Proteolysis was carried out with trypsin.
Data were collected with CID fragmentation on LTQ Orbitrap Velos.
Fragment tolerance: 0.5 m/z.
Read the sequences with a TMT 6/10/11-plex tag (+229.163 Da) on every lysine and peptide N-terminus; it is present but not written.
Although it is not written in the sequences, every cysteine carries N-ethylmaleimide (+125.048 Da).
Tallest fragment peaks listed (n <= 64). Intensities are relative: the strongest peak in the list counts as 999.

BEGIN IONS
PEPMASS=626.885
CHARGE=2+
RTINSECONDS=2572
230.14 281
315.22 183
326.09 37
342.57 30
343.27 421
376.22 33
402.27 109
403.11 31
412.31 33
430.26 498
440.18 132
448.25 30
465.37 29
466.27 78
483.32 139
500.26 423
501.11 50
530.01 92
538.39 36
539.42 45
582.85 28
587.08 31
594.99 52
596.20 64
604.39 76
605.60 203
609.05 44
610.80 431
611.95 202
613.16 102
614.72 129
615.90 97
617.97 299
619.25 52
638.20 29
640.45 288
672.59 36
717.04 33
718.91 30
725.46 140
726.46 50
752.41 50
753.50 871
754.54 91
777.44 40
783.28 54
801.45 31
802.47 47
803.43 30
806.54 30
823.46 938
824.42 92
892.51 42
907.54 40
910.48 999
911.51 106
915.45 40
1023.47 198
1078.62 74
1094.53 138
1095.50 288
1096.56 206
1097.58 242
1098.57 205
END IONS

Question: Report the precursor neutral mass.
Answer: It comes to 1251.755 Da, via (m/z − 1.00728) × 2.

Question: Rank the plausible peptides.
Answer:
* LSPLLPGGGGR (very high, 99%)

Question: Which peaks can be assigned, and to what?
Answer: 315.22 = a1; 343.27 = b1; 402.27 = a2; 412.31 = b2-H2O; 430.26 = b2; 483.32 = y6-NH3; 500.26 = y6; 501.11 = y6 13C; 617.97 = prec-H2O++; 640.45 = b4; 725.46 = a5; 753.50 = b5; 754.54 = b5 13C; 806.54 = y9-NH3; 823.46 = y9; 824.42 = y9 13C; 892.51 = y10-H2O; 907.54 = b7; 910.48 = y10; 911.51 = y10 13C; 1078.62 = b10

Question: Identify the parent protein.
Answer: Melanoma inhibitory activity protein 2 (Mia2, Q91ZV0), residues 1142 to 1152.